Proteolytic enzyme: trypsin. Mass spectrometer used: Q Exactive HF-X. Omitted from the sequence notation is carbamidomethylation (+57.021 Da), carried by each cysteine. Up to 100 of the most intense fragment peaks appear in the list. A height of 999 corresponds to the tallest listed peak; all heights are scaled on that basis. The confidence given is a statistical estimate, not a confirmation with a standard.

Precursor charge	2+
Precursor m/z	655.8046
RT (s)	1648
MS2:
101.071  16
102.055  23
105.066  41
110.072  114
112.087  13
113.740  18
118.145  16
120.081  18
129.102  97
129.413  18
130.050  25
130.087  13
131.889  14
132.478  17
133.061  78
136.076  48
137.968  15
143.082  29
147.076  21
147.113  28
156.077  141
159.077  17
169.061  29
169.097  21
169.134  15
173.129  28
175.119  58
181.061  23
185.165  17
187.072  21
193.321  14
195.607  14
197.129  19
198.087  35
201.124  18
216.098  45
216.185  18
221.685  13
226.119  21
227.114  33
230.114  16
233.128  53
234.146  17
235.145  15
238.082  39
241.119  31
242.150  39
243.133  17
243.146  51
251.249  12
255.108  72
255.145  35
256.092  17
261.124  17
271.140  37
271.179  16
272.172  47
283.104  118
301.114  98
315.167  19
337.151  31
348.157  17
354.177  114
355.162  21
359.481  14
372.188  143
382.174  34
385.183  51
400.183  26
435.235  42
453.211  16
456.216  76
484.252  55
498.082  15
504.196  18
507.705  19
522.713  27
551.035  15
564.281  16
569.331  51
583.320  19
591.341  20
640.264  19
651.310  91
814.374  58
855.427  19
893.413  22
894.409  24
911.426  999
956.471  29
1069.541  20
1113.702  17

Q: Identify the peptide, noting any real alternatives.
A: EGGGVPYSEYPR
Reliability: 99%

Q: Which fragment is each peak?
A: 102.06 a1; 112.09 imm R-NH3; 136.08 imm Y; 159.08 a2; 169.06 b2-H2O; 169.13 int. VP-CO; 175.12 y1; 187.07 b2; 197.13 int. VP; 216.10 a3; 233.13 int. PY-CO; 255.15 y2-NH3; 261.12 int. PY; 271.14 int. GGGV; 272.17 y2; 283.10 b4-H2O; 301.11 b4; 348.16 int. PYS; 372.19 a5; 382.17 b5-H2O; 400.18 b5; 435.24 y3; 456.22 y7++; 564.28 y4; 640.26 int. PYSEY; 651.31 y5; 814.37 y6; 893.41 y7-H2O; 894.41 y7-H2O isotope; 911.43 y7

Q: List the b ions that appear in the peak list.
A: b2, b4 and b5.